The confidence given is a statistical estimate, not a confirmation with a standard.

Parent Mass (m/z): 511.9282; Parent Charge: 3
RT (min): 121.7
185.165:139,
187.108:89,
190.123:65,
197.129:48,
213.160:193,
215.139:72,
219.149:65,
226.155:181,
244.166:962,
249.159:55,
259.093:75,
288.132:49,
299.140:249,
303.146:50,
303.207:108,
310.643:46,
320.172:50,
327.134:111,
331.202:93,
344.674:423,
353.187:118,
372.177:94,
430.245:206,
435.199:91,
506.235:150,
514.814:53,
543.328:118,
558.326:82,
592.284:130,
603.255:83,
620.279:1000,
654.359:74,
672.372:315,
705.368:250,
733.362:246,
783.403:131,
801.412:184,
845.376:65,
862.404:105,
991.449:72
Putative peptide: YRDANLEELWPK
Match confidence: 99%
PTMs: none
Molecular formula: C70H104N18O21
Calculated monoisotopic mass: 1532.7623 Da
Precursor error: +0.3 ppm
Intensity explained: 70%
Backbone bonds with an ion: 9 of 11
Organism: Chlorobaculum tepidum
Peaks accounted for:
620.279 b_5
244.166 y_2
672.372 y_5
705.368 a_6
733.362 b_6
430.245 y_3
801.412 y_6
226.155 y_2-H2O
506.235 b_4
783.403 y_6-H2O
592.284 a_5
543.328 y_4
862.404 b_7
372.177 int LEE
435.199 b_3
603.255 b_5-NH3
259.093 int EE
654.359 y_5-H2O
991.449 b_8
845.376 b_7-NH3
303.146 b_2-NH3
320.172 b_2
310.643 b_5^2

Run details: In terms of species, the sample is from Chlorobaculum tepidum TLS. Recorded for this sample: material: whole cell lysate; time: 20 hours post incubation. The digest was prepared with trypsin. Fragment ions were generated by HCD.